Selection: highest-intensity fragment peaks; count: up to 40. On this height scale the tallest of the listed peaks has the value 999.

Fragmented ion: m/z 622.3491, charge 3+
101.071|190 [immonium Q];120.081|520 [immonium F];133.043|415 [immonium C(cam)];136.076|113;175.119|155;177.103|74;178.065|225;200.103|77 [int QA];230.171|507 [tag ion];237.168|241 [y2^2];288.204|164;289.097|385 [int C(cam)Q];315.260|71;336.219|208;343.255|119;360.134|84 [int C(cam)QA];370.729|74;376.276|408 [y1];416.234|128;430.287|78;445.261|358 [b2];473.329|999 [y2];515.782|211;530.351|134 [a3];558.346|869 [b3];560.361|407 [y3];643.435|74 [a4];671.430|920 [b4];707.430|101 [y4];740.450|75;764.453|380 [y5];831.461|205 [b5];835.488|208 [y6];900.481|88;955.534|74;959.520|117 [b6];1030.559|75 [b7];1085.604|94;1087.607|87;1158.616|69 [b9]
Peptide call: (tmt)-SQLIC(cam)QAAGFSPK(tmt) (almost certain)
Modifications: a TMT 6/10/11-plex tag on the N-terminus, carbamidomethylation on C5 and a TMT 6/10/11-plex tag on K13; Formula: C77[13C]8H139N19[15N]2O23S; Theoretical neutral mass: 1864.0282 Da; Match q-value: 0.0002; Measured neutral mass: 1864.025 Da; Order not shown by the fragments: S1-Q2

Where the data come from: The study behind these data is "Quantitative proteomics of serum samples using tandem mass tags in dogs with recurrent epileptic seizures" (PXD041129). organism=Canis lupus. Recorded for this sample: material: serum. Cleaved with trypsin. The spectra were recorded on Q Exactive.